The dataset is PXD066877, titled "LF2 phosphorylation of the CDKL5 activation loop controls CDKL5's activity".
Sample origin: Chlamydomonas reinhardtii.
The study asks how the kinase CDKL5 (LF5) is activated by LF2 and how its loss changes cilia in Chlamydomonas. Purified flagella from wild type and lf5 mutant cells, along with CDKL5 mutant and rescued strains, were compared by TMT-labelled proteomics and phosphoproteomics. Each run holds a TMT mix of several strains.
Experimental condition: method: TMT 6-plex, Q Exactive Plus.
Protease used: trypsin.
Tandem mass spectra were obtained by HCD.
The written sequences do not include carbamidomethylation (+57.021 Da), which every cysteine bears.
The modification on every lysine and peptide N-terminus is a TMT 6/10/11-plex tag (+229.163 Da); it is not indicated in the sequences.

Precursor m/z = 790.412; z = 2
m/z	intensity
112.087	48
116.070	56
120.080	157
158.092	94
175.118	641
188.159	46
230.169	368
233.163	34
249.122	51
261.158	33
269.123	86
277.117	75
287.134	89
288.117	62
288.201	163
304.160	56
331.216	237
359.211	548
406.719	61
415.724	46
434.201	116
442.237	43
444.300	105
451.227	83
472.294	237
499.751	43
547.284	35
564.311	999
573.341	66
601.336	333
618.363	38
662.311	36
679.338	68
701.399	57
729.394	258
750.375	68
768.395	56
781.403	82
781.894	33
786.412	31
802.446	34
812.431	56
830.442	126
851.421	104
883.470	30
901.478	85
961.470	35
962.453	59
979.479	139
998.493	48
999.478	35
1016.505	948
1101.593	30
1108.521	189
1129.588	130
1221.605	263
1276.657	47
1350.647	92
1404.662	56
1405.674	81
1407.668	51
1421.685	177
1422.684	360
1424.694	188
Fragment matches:
m/z 112.09: R-NH3 immonium
m/z 120.08: F immonium
m/z 158.09: y1-NH3+
m/z 175.12: y1+
m/z 230.17: intact tag
m/z 233.16: int(IF-CO)
m/z 249.12: int(FE-CO)
m/z 261.16: int(IF)
m/z 277.12: int(FE)
m/z 287.13: y2-NH3+
m/z 288.12: int(TAD)
m/z 304.16: y2+
m/z 331.22: a1+
m/z 359.21: b1+
m/z 434.20: y3-NH3+
m/z 444.30: a2+
m/z 451.23: y3+
m/z 472.29: b2+
m/z 547.28: y4-NH3+
m/z 564.31: y4+
m/z 573.34: a3+
m/z 601.34: b3+
m/z 662.31: y5-NH3+
m/z 679.34: y5+
m/z 701.40: a4+
m/z 729.39: b4+
m/z 750.38: y6+
m/z 781.40: prec-H2O++
m/z 781.89: prec-NH3++
m/z 802.45: a5+
m/z 812.43: b5-H2O+
m/z 830.44: b5+
m/z 851.42: y7+
m/z 883.47: b6-H2O+
m/z 901.48: b6+
m/z 961.47: y8-H2O+
m/z 962.45: y8-NH3+
m/z 979.48: y8+
m/z 998.49: b7-H2O+
m/z 999.48: b7-NH3+
m/z 1016.51: b7+
m/z 1101.59: a8+
m/z 1108.52: y9+
m/z 1129.59: b8+
m/z 1221.61: y10+
m/z 1276.66: b9+
Candidate peptides:
  EIEQTADIFER (99%)
Modifications: only the fixed ones; Chemical formula: C66[13C]4H111N16[15N]O24; Matched intensity: 82%; Cleavages seen: 10 of 10; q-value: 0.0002; Precursor neutral mass: 1578.809 Da